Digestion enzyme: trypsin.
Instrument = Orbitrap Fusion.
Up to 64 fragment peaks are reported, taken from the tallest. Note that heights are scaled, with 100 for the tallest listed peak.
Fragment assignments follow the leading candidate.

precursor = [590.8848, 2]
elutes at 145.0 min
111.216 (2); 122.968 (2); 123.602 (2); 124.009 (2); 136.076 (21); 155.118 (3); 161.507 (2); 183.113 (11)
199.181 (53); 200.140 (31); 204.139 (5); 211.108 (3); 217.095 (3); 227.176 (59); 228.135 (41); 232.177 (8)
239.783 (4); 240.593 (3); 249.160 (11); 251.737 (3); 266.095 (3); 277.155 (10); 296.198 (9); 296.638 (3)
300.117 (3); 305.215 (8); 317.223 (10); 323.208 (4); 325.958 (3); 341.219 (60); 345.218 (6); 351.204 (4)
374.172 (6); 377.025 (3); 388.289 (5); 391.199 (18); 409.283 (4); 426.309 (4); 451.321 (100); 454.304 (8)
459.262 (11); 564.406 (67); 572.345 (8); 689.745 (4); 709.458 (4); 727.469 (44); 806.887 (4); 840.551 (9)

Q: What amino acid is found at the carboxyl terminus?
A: It is lysine (K).

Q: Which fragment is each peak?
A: immonium Y at 136.076, a2 at 199.181, internal LN-28 at 200.140, b2 at 227.176, internal LN at 228.135, internal LY-28 at 249.160, internal LY at 277.155, intact tag at 305.215, b3-18 at 323.208, b3 at 341.219, internal NLY at 391.199, a4 at 426.309, y1 at 451.321, b4 at 454.304, y2 at 564.406, y3-18 at 709.458, y3 at 727.469, y4 at 840.551

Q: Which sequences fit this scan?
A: LLNLYIK(tmtpro) (prob. 0.95)

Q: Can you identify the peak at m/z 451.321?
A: The peak at m/z 451.321 is the ion y1, which here means the last residue (K), charge 1+.

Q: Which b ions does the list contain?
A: b2, b3 and b4.

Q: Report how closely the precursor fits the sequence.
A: Calc. m/z 590.8849, error -0.1 ppm.